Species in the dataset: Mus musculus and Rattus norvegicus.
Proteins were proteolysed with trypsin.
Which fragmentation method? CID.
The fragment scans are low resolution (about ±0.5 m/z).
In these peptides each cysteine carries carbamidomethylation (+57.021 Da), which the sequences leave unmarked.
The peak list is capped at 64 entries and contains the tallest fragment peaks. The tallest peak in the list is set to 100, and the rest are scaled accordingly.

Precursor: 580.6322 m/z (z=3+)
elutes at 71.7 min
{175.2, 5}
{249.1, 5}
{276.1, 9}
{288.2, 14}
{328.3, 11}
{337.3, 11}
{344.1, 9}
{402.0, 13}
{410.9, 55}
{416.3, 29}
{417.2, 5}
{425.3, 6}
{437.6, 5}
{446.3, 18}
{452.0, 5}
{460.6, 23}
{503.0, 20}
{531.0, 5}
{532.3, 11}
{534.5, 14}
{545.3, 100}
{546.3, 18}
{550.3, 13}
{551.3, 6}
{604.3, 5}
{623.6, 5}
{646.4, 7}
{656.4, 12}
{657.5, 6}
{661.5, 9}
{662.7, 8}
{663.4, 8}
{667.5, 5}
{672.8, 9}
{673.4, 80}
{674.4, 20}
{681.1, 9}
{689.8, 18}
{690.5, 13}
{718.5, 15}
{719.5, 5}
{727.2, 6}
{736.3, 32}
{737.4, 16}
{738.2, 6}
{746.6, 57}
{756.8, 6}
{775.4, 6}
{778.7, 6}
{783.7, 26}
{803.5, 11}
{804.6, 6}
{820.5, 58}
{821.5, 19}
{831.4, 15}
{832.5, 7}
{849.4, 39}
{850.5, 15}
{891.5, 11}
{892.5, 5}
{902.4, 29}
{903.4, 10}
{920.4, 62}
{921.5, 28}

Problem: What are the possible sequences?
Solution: FTIGMGELAFQEQLR
P(correct): 0.99

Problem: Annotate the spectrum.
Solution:
y1: 175.2
b2: 249.1
y2: 288.2
y5^2: 337.3
b3-18: 344.1
y6^2: 410.9
y3: 416.3
y3 iso1: 417.2
b8^2: 425.3
y7^2: 446.3
y8^2: 503.0
b5-18: 532.3
b10^2: 534.5
y4: 545.3
y4 iso1: 546.3
b5: 550.3
b5 iso1: 551.3
y11^2: 661.5
y5: 673.4
y5 iso1: 674.4
y12^2: 689.8
b7: 736.3
b7 iso1: 737.4
y13^2: 746.6
b14^2: 783.7
y6: 820.5
y6 iso1: 821.5
b8-18: 831.4
b8-18 iso1: 832.5
b8: 849.4
b8 iso1: 850.5
y7: 891.5
y7 iso1: 892.5
b9-18: 902.4
b9-18 iso1: 903.4
b9: 920.4
b9 iso1: 921.5

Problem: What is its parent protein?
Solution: Transient receptor potential cation channel subfamily V member 2 (Trpv2, Q9WTR1, Mus musculus), residues 598 to 612; it is shared, with other genes numbering 1.

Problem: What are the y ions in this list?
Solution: y1, y2, y3, y4, y5, y6, y7, y8, y11, y12 and y13.